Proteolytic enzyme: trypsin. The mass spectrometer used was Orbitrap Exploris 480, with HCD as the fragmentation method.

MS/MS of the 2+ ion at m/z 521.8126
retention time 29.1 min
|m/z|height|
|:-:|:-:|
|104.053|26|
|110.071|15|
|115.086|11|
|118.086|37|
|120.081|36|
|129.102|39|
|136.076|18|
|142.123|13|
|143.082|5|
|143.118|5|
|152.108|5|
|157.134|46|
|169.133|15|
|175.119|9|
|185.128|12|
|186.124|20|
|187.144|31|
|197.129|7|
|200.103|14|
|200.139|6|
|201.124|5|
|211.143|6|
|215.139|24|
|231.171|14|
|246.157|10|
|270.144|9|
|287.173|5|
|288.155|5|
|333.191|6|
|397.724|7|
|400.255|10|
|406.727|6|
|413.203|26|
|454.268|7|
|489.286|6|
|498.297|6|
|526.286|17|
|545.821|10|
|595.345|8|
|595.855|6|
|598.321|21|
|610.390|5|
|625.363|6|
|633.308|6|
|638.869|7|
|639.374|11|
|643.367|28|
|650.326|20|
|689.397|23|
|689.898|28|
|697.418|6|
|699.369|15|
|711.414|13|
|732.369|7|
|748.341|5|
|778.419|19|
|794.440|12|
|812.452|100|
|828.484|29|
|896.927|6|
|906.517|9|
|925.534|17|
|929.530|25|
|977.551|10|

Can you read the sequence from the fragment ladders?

Taking the precursor at m/z 521.8126 with its charge of 2+, we get a neutral mass of 1041.611 Da.

The y series goes from the C-terminus, and its starting value is water plus a proton (19.018):
y1 118.086: +99.068 = V
y2 231.171: +113.085 = L/I
y? 643.367: +412.196 = a gap of unknown composition
y? 828.484: +185.117 = possibly G + K (order not shown)
y? 929.530: +101.046 = T
Remaining mass between the last y ion and MH+: 113.09 = L/I

b-ion ladder, read starting at the N-terminus, from a single proton (1.007):
b2 215.139: +214.132 = possibly L/I + T (order not shown)
b4 400.255: +185.116 = possibly G + K (order not shown)
b6 610.390: +210.135 = possibly L/I + P (order not shown)
b7 697.418: +87.028 = S
b8 812.452: +115.034 = D
b9 925.534: +113.082 = L/I
Spacing between the final b ion and MH+ minus water: 99.07 = V

That gives LT(185.116 Da)(210.135 Da)SDLV; these steps do not settle the rest. Leu and Ile weigh the same, so both are written L.

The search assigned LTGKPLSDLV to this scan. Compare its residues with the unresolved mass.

The gap of 185.116 is GK, calculated 185.116.
The gap of 210.135 is PL, calculated 210.137.
Total: 1041.607 Da calculated, 1041.611 Da from the precursor.

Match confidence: near certain
Matched peaks: 118.086 is y1+ | 231.171 is y2+ | 643.367 is y6+ | 828.484 is y8+ | 929.530 is y9+ | 215.139 is b2+ | 400.255 is b4+ | 610.390 is b6+ | 697.418 is b7+ | 812.452 is b8+ | 406.727 is b8++ | 925.534 is b9+ | 197.129 is b2-H2O+ | 794.440 is b8-H2O+ | 397.724 is b8-H2O++ | 454.268 is b9-H2O++ | 187.144 is a2+ | 287.173 is int. TGK | 413.203 is int. PLSD | 526.286 is int. PLSDL